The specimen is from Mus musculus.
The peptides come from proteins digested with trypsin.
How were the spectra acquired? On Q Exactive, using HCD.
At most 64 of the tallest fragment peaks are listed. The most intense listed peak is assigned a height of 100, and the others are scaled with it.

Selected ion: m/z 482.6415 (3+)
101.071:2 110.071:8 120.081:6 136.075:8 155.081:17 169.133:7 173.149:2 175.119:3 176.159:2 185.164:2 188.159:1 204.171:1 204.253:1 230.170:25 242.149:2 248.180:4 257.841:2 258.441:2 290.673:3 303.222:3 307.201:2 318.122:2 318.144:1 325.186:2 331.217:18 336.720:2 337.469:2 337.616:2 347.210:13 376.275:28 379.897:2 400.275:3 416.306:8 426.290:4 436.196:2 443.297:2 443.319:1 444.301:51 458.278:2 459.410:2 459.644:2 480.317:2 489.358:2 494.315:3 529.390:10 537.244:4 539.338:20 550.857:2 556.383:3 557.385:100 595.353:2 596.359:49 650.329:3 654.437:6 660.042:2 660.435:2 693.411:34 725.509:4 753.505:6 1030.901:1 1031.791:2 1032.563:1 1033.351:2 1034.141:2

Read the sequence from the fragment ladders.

The neutral mass of the precursor (m/z 482.6415, 3+) is 1444.903 Da.

Start at 19.018 (water plus a proton) and follow the y series from the C-terminus:
y1 376.275: +357.257 = K(+229.16)
y2 539.338: +163.063 = Y
y3 596.359: +57.021 = G
y4 693.411: +97.052 = P
End of the y ladder to MH+: 752.50 = an unassigned stretch

b ladder (N-terminus first), start = proton (1.007):
b1 331.217: +330.210 = T with the terminal +229.16
b2 444.301: +113.084 = L/I
b3 557.385: +113.084 = L/I
b4 654.437: +97.052 = P
b5 753.505: +99.068 = V

Matched peptide: [TMT6plex]-TLLPVPGYK[TMT6plex]. Calculated mass: 1444.906 Da. Note that the steps do not separate L from I.

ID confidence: secure
Assignments:
mz,ion
136.075,imm(Y)
155.081,int PG
230.170,cleaved tag
303.222,a1
318.144,int PGY
331.217,b1
347.210,y4(2+)
376.275,y1
416.306,a2
426.290,b2-H2O
444.301,b2
529.390,a3
539.338,y2
557.385,b3
596.359,y3
654.437,b4
693.411,y4
725.509,a5
753.505,b5